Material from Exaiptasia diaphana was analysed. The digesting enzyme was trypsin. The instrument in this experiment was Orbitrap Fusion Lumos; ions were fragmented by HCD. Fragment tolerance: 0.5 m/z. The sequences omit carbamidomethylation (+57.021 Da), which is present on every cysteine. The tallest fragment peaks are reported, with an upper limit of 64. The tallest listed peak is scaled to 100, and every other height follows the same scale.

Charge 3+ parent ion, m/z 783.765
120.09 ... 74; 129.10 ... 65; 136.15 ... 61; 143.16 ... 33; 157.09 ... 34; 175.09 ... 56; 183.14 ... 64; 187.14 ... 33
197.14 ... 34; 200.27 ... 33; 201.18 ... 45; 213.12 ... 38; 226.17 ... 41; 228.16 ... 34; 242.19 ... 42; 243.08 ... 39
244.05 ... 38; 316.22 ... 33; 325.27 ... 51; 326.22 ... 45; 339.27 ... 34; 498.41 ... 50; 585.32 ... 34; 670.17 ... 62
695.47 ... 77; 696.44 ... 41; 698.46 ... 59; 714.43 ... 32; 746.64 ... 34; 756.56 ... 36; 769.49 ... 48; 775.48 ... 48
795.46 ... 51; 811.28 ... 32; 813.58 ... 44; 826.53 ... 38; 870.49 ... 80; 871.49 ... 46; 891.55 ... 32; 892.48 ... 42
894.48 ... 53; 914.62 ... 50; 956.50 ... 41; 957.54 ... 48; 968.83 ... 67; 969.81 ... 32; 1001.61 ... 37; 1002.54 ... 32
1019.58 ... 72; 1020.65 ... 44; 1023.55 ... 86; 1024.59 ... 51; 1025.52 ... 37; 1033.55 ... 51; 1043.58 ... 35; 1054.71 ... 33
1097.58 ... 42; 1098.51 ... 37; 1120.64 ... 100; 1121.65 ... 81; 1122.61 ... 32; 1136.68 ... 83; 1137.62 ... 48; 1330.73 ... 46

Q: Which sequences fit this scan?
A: KDLPQIPVQPISYGDAEPLLR
Reliability: 99%

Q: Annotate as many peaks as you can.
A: y1 at 175.09 | y4 at 498.41 | y6 at 698.46 | y7 at 813.58 | y8 at 870.49 | y9 at 1033.55 | y10 at 1120.64 | y12 at 1330.73 | b6 at 695.47 | b8 at 891.55 | b9 at 1019.58 | b15++ at 826.53 | y1-H2O at 157.09 | b2-H2O at 226.17 | b9-H2O at 1001.61 | Imm-Y at 136.15 | b6 M+1 at 696.44 | y8 M+1 at 871.49 | b9 M+1 at 1020.65 | y10 M+1 at 1121.65

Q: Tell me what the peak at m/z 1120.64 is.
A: It is y10 at m/z 1120.64: the last 10 residues (SYGDAEPLLR), charge 1+.